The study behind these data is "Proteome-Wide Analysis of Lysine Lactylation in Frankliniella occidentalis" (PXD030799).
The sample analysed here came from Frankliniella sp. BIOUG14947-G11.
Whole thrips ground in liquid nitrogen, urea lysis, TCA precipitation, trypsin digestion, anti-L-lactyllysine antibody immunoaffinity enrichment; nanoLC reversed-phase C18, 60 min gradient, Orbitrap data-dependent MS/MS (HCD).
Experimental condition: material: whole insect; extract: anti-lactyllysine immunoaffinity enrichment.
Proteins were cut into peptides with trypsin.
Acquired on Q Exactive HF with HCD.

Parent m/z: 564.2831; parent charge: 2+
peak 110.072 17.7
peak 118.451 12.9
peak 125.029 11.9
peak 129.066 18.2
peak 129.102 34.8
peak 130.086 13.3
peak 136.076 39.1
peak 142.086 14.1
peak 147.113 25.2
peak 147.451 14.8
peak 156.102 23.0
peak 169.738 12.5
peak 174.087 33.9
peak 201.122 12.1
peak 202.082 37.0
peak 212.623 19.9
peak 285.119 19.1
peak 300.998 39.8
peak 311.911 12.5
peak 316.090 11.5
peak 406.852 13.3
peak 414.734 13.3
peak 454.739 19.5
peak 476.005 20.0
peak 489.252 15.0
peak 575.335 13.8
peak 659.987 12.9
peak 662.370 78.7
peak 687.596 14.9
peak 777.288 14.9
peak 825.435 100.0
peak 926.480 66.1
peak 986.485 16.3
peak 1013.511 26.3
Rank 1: NSTYSEK(+58.01)LK
Match probability: 70%
Neutral mass: 1126.552 Da
Ions assigned:
- y6, 825.44
- y5, 662.37
- y7, 926.48
- imm Y, 136.08
- b2, 202.08
- y1-H2O, 129.10
- a2, 174.09
- y8, 1013.51
- y1, 147.11
- y7-H2O++, 454.74
- b3-H2O, 285.12
- y4, 575.34
- y1-NH3, 130.09